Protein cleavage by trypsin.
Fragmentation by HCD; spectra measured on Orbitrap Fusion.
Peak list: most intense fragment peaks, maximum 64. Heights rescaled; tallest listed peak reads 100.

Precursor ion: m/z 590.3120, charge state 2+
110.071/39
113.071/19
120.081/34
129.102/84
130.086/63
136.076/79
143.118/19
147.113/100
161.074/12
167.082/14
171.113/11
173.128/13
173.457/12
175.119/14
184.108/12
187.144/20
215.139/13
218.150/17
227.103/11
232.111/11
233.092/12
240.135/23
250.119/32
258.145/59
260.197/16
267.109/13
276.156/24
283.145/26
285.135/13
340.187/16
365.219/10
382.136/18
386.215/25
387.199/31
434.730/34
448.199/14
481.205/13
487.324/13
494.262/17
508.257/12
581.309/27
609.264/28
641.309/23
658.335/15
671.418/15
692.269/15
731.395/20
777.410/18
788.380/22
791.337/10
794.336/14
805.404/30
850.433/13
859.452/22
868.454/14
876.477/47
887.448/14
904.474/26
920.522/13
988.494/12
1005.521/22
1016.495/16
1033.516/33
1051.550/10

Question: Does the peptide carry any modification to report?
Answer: The answer is no.

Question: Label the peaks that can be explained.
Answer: 147.113 (y1), 276.156 (y2), 920.522 (y7), 658.335 (b5), 805.404 (b6), 904.474 (b7), 1033.516 (b8), 129.102 (y1-H2O), 130.086 (y1-NH3), 258.145 (y2-H2O), 641.309 (b5-NH3), 788.380 (b6-NH3), 887.448 (b7-NH3), 1016.495 (b8-NH3), 508.257 (b8-H2O^2+), 232.111 (a2), 777.410 (a6), 876.477 (a7), 1005.521 (a8), 581.309 (precursor-H2O^2+), 120.081 (immonium F)

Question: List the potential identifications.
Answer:
#1 QMIREFVEK [0.99]
Probably mixed in: YFHEDVQIK, charge 2, m/z 589.79; its peaks: 260.197 (y2), 448.199 (b3), 487.324 (y4), 692.269 (b5), 731.395 (y6), 791.337 (b6), 868.454 (y7)